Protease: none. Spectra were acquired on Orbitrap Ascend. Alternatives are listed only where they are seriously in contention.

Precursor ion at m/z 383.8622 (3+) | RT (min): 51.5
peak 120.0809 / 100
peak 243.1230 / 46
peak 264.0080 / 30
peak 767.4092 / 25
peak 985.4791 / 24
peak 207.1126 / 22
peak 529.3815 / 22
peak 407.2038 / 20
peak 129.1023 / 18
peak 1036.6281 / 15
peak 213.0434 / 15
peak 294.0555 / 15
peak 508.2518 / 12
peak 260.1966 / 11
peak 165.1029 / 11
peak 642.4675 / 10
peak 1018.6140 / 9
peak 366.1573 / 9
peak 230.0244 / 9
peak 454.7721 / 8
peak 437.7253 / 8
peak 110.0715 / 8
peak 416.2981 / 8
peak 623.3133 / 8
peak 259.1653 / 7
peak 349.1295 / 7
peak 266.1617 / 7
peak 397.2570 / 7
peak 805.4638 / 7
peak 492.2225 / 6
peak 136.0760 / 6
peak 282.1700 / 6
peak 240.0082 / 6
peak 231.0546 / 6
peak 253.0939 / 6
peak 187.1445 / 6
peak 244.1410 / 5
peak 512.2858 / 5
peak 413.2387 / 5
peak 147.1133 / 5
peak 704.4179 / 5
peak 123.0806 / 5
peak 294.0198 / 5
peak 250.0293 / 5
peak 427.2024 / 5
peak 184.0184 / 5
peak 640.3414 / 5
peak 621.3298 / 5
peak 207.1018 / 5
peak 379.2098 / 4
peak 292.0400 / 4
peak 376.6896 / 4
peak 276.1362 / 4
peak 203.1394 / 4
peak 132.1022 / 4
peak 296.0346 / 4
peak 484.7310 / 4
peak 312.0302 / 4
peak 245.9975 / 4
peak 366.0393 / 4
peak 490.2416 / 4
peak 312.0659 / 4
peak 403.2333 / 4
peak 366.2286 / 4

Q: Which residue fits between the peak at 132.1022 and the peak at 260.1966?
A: A gap of 128.0944 fits lysine (K), residue mass 128.0950.

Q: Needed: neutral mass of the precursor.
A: Using (m/z − 1.00728) × 3, the mass is 1148.565 Da.

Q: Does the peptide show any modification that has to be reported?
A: The answer is no.

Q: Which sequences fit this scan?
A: FQSFQDHKL, 99%

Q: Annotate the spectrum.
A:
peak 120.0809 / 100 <immonium F>
peak 243.1230 / 46 <none>
peak 264.0080 / 30 <none>
peak 767.4092 / 25 <none>
peak 985.4791 / 24 <y8-NH3>
peak 207.1126 / 22 <none>
peak 529.3815 / 22 <none>
peak 407.2038 / 20 <none>
peak 129.1023 / 18 <none>
peak 1036.6281 / 15 <none>
peak 213.0434 / 15 <none>
peak 294.0555 / 15 <none>
peak 508.2518 / 12 <none>
peak 260.1966 / 11 <y2>
peak 165.1029 / 11 <none>
peak 642.4675 / 10 <none>
peak 1018.6140 / 9 <none>
peak 366.1573 / 9 <none>
peak 230.0244 / 9 <none>
peak 454.7721 / 8 <none>
peak 437.7253 / 8 <y7^2+>
peak 110.0715 / 8 <immonium H>
peak 416.2981 / 8 <none>
peak 623.3133 / 8 <y5-NH3>
peak 259.1653 / 7 <none>
peak 349.1295 / 7 <none>
peak 266.1617 / 7 <none>
peak 397.2570 / 7 <y3>
peak 805.4638 / 7 <none>
peak 492.2225 / 6 <b4-H2O>
peak 136.0760 / 6 <none>
peak 282.1700 / 6 <none>
peak 240.0082 / 6 <none>
peak 231.0546 / 6 <none>
peak 253.0939 / 6 <none>
peak 187.1445 / 6 <none>
peak 244.1410 / 5 <none>
peak 512.2858 / 5 <y4>
peak 413.2387 / 5 <none>
peak 147.1133 / 5 <none>
peak 704.4179 / 5 <none>
peak 123.0806 / 5 <none>
peak 294.0198 / 5 <none>
peak 250.0293 / 5 <none>
peak 427.2024 / 5 <none>
peak 184.0184 / 5 <none>
peak 640.3414 / 5 <y5>
peak 621.3298 / 5 <none>
peak 207.1018 / 5 <none>
peak 379.2098 / 4 <none>
peak 292.0400 / 4 <none>
peak 376.6896 / 4 <none>
peak 276.1362 / 4 <b2>
peak 203.1394 / 4 <none>
peak 132.1022 / 4 <y1>
peak 296.0346 / 4 <none>
peak 484.7310 / 4 <none>
peak 312.0302 / 4 <none>
peak 245.9975 / 4 <none>
peak 366.0393 / 4 <none>
peak 490.2416 / 4 <none>
peak 312.0659 / 4 <none>
peak 403.2333 / 4 <none>
peak 366.2286 / 4 <none>

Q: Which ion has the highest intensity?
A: m/z 120.0809 represents immonium F, namely the immonium ion of phenylalanine.

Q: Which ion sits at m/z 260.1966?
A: The ion observed at m/z 260.1966 is y2. It represents the last 2 residues (KL), charge 1+.